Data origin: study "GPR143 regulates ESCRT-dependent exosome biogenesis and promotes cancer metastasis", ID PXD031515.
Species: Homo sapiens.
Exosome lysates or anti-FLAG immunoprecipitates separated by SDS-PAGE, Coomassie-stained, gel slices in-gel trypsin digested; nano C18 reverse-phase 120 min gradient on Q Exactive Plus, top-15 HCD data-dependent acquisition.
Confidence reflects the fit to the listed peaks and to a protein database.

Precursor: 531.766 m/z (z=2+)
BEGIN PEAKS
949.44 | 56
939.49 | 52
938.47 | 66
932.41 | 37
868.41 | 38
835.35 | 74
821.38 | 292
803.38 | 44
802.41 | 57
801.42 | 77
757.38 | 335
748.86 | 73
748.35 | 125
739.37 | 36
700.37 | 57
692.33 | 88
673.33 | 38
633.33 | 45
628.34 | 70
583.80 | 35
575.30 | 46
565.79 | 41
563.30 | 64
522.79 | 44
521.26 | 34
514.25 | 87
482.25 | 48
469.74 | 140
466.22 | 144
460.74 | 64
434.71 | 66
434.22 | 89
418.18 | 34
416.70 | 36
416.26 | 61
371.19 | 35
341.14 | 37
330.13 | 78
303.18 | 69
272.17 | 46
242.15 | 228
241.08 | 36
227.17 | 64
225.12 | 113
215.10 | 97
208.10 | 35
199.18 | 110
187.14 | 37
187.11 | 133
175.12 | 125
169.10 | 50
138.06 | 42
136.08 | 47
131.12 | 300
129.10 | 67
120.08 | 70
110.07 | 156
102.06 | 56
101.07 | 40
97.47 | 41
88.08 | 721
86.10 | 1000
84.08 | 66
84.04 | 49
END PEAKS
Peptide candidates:
  LQEEM[Oxidation]LQR (fairly high)
Chemical formula: C43H75N13O16S | Calculated mass: 1061.5175 Da | Matched intensity: 44% | Bonds covered: 7 of 7 | Residues the ladder does not order: none
Fragment ions: 84.04: immonium E-H2O, 86.10: immonium L/I, 101.07: immonium Q, 102.06: immonium E, 175.12: y1, 225.12: b2-NH3, 242.15: b2, 303.18: y2, 371.19: b3, 416.26: y3, 466.22: y7-H2O 2+, 563.30: y4, 628.34: y5-CH4SO, 692.33: y5, 757.38: y6-CH4SO, 803.38: y6-H2O, 821.38: y6, 932.41: y7-NH3, 949.44: y7